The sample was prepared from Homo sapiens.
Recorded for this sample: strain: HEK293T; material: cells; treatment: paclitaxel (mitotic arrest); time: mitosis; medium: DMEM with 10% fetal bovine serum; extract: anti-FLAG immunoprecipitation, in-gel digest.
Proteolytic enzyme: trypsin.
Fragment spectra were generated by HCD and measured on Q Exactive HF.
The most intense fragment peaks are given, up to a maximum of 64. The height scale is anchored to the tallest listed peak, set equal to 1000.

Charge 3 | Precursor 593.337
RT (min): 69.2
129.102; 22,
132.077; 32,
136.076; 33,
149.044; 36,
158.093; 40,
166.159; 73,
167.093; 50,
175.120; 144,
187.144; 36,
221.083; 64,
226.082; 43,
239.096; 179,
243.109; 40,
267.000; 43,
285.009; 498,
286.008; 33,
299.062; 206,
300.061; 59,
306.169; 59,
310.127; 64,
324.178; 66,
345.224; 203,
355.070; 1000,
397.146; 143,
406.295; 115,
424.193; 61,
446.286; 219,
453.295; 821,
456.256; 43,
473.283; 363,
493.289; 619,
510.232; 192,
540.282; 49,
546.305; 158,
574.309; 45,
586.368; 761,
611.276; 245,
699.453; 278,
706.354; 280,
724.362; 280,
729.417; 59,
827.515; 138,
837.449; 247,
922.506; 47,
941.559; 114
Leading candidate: (cam)-DSHLTLLNQLLQGLR
Confidence: less likely, 35%
Alternatives: DSH(cam)LTLLNQLLQGLR [less likely, 30%]; D(cam)SHLTLLNQLLQGLR [less likely, 10%]
Neutral mass: 1776.989 Da
Fragment assignments (best match): 175.120 [y1+] | 345.224 [y3+] | 473.283 [y4+] | 586.368 [y5+] | 699.453 [y6+] | 827.515 [y7+] | 941.559 [y8+] | 397.146 [b3+] | 510.232 [b4+] | 611.276 [b5+] | 724.362 [b6+] | 837.449 [b7+] | 540.282 [b9++] | 158.093 [y1-NH3+] | 456.256 [y4-NH3+] | 706.354 [b6-H2O+] | 243.109 [NQ internal]